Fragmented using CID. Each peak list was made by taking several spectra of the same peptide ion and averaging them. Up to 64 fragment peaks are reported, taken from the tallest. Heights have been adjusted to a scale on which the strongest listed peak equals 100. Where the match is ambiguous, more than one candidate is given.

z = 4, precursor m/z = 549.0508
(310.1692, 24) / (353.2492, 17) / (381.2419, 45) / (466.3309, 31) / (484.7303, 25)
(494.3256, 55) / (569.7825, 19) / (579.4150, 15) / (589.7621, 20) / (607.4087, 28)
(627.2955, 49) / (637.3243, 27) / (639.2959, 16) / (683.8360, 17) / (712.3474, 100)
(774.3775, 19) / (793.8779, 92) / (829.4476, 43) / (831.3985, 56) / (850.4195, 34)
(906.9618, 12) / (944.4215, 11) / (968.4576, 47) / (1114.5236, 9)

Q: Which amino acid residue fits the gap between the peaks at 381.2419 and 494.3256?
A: The match is leucine or isoleucine (L/I): gap 113.0837, residue mass 113.0841.

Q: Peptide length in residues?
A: The peptide has 20 residues.

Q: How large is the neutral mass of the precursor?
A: 2192.174 Da, found by subtracting 1.00728 from the m/z and multiplying the difference by 4.

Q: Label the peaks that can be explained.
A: 310.17 y2, 637.32 y5, 774.38 y6, 831.40 y7, 968.46 y8, 484.73 y8++, 569.78 y10++, 627.30 y11++, 683.84 y12++, 712.35 y13++, 793.88 y14++, 850.42 y15++, 906.96 y16++, 381.24 b4, 494.33 b5, 607.41 b6, 353.25 a4, 466.33 a5, 579.42 a6

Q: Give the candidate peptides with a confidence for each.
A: LGIPIIYGIDAVHGHNNVYK
How sure: high
Other contenders: none found

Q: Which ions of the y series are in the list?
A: y2, y5, y6, y7, y8, y10, y11, y12, y13, y14, y15 and y16.

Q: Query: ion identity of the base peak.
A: The peak at m/z 712.3474 comes from y13++, that is, the last 13 residues (GIDAVHGHNNVYK), charge 2+.

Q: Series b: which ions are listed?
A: b4, b5 and b6.